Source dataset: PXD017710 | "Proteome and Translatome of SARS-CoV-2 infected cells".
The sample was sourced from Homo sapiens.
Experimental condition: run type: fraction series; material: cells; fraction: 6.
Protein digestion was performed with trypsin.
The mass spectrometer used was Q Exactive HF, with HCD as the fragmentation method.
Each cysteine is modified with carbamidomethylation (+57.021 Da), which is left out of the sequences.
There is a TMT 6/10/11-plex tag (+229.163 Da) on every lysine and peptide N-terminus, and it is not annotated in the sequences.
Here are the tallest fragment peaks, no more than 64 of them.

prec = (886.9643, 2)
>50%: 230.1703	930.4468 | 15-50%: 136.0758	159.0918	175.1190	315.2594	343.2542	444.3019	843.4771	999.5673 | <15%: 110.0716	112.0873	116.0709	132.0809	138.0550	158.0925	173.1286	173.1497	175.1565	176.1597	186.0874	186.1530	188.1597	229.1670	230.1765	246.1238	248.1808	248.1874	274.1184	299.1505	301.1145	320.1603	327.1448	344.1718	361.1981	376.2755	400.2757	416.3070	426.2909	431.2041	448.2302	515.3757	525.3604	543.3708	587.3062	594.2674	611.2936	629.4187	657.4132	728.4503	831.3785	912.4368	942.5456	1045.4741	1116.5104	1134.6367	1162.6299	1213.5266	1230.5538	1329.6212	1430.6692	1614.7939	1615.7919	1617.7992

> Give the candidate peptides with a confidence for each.
LTVNADVGYYSWR, probability 99%

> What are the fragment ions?
175.1190 y1, 361.1981 y2, 448.2302 y3, 611.2936 y4, 831.3785 y6, 930.4468 y7, 1045.4741 y8, 1116.5104 y9, 1230.5538 y10, 1329.6212 y11, 1430.6692 y12, 343.2542 b1, 444.3019 b2, 543.3708 b3, 657.4132 b4, 728.4503 b5, 843.4771 b6, 942.5456 b7, 999.5673 b8, 1162.6299 b9, 158.0925 y1-NH3, 344.1718 y2-NH3, 431.2041 y3-NH3, 594.2674 y4-NH3, 912.4368 y7-H2O, 1213.5266 y10-NH3, 426.2909 b2-H2O, 525.3604 b3-H2O, 315.2594 a1, 416.3070 a2, 515.3757 a3, 629.4187 a4, 1134.6367 a9, 186.0874 int NA, 246.1238 int SW-CO, 274.1184 int SW, 301.1145 int NAD, 320.1603 int VGY, 112.0873 imm(R-NH3), 136.0758 imm(Y), 159.0918 imm(W), 230.1703 intact tag

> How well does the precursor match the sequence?
By calculation the m/z is 886.9621, which means an error of +2.5 ppm.

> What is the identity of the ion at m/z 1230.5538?
The ion y10 gives the peak at m/z 1230.5538; it corresponds to the last 10 residues (NADVGYYSWR), charge 1+.

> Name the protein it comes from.
START domain-containing protein 10 (STARD10, Q9Y365), residues 108 to 120.